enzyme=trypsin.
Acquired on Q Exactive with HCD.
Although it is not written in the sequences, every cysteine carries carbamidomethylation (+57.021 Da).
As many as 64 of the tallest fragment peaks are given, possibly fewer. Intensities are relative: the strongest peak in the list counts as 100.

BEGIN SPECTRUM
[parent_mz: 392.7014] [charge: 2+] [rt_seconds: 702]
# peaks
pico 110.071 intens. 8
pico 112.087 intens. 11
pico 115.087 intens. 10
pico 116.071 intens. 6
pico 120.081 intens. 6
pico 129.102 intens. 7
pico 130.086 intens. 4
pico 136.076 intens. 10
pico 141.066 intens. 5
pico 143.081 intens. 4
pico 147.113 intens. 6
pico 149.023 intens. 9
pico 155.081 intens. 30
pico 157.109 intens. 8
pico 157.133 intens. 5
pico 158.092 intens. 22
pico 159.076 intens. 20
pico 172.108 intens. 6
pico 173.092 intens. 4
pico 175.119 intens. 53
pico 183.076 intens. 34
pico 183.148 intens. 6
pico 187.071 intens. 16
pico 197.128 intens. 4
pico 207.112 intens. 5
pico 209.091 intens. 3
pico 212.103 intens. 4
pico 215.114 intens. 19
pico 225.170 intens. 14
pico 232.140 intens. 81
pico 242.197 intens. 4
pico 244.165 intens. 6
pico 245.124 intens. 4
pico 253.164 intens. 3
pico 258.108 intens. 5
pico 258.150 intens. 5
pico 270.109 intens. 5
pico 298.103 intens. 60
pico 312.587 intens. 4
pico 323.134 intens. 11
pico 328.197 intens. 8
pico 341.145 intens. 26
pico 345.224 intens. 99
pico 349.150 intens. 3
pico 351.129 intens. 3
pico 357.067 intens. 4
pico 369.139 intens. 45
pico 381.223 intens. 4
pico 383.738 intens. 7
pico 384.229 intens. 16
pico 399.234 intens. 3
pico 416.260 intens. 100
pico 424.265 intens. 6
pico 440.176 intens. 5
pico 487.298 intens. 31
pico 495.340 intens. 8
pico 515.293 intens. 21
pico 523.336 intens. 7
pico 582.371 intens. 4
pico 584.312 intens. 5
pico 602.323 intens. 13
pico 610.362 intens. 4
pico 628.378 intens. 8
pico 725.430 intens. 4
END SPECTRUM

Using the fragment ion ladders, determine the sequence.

Precursor (2+) at m/z 392.7014: neutral mass 783.388 Da.

y series from the C-terminal end, starting value H2O + H+ (19.018):
y1 175.119: +156.101 = R
y2 232.140: +57.021 = G
y3 345.224: +113.084 = L/I
y4 416.260: +71.036 = A
y5 487.298: +71.038 = A
Last y ion to MH+: 297.10 = possibly C(+57.02) + H (order not shown)

What the steps support is [297.10]AALGR; they leave the rest open. Each L may be isoleucine.

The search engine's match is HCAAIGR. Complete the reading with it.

297.10: HC[Carbamidomethyl], 297.090 by calculation
Calculated mass 783.381 Da; observed 783.388 Da.

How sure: good
Peak identities: 416.260 [y4], 345.224 [y3], 232.140 [y2], 175.119 [y1], 487.298 [y5], 158.092 [y1-NH3], 215.114 [y2-NH3], 112.087 [immonium R-NH3], 115.087 [internal AA-CO], 157.109 [y1-H2O], 328.197 [y3-NH3], 110.071 [immonium H], 143.081 [internal AA], 399.234 [y4-NH3]